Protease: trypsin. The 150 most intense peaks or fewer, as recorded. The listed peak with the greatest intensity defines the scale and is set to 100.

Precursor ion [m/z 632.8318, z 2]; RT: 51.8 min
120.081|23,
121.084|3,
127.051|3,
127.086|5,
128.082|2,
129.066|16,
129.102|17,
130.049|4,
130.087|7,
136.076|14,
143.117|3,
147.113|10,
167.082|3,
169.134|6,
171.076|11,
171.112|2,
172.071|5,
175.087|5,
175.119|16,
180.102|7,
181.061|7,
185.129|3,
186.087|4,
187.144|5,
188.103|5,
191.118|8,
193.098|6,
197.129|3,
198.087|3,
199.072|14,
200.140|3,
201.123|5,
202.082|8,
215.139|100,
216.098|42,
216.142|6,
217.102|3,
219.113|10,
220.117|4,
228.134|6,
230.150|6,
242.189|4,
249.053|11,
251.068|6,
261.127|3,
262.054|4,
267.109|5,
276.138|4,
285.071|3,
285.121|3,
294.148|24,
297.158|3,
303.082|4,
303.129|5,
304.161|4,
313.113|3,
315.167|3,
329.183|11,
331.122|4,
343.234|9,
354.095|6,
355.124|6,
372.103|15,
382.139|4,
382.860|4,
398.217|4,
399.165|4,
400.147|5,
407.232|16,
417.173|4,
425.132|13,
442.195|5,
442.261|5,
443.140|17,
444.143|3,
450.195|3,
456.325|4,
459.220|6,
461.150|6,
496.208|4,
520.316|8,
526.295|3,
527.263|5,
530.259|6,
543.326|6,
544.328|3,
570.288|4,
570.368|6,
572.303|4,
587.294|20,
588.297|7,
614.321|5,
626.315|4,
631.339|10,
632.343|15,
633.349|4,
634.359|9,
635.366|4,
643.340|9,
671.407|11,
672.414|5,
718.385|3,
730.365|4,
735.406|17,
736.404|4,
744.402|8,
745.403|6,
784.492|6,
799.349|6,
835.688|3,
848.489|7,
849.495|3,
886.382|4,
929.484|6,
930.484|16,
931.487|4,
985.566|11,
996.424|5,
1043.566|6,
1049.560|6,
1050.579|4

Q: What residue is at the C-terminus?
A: Lysine (K).

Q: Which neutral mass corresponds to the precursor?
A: Applying (m/z − 1.00728) × 2 yields 1263.649 Da.

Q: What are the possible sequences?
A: TNSNLTNILM(ox)K
Reliability: high, 99%

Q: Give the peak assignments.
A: y1-H2O = 129.10; y1-NH3 = 130.09; y1 = 147.11; a2 = 188.10; b2-H2O = 198.09; b2-NH3 = 199.07; b2 = 216.10; b2 13C = 217.10; y2-CH4SO = 230.15; y2-H2O = 276.14; b3-H2O = 285.12; y2 = 294.15; int. SNL-H2O = 297.16; b3 = 303.13; int. SNL = 315.17; int. NLT = 329.18; y3-CH4SO = 343.23; b4-H2O = 399.17; b4-NH3 = 400.15; y3 = 407.23; b4 = 417.17; y4 = 520.32; b5 = 530.26; y6-CH4SO = 671.41; y6-CH4SO 13C = 672.41; y6-NH3 = 718.39; y6 = 735.41; y6 13C = 736.40; y7-CH4SO = 784.49; y7 = 848.49; y7 13C = 849.50; y9-CH4SO = 985.57; y9 = 1049.56